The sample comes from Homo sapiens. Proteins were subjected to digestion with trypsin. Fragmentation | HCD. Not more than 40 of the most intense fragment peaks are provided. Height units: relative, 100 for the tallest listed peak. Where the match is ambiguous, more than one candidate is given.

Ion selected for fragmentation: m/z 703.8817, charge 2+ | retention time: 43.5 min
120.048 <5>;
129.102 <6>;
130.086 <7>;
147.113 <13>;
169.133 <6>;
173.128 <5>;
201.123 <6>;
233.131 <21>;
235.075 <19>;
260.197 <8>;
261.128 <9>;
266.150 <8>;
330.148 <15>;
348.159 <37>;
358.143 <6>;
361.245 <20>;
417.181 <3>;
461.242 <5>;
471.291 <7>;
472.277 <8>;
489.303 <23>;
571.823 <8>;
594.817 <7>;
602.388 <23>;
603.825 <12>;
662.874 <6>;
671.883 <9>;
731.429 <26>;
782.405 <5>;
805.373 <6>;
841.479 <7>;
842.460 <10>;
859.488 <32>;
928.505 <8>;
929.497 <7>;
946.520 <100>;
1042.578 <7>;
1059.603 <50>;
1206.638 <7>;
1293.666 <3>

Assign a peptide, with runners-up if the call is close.
LSM[Oxidation]LSQEIQTLK
Confidence in the match: firm

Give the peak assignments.
129.102 y1-H2O, 130.086 y1-NH3, 147.113 y1, 173.128 a2, 201.123 b2, 233.131 internal M[Oxidation]L-CO, 235.075 internal SM[Oxidation], 260.197 y2, 261.128 internal M[Oxidation]L, 330.148 b3-H2O, 348.159 b3, 361.245 y3, 461.242 b4, 471.291 y4-H2O, 472.277 y4-NH3, 489.303 y4, 571.823 y10-CH4SO 2+, 594.817 y10-H2O 2+, 602.388 y5, 603.825 y10 2+, 671.883 prec-CH4SO 2+, 731.429 y6, 805.373 b7, 841.479 y7-H2O, 842.460 y7-NH3, 859.488 y7, 928.505 y8-H2O, 929.497 y8-NH3, 946.520 y8, 1042.578 y9-NH3, 1059.603 y9, 1206.638 y10, 1293.666 y11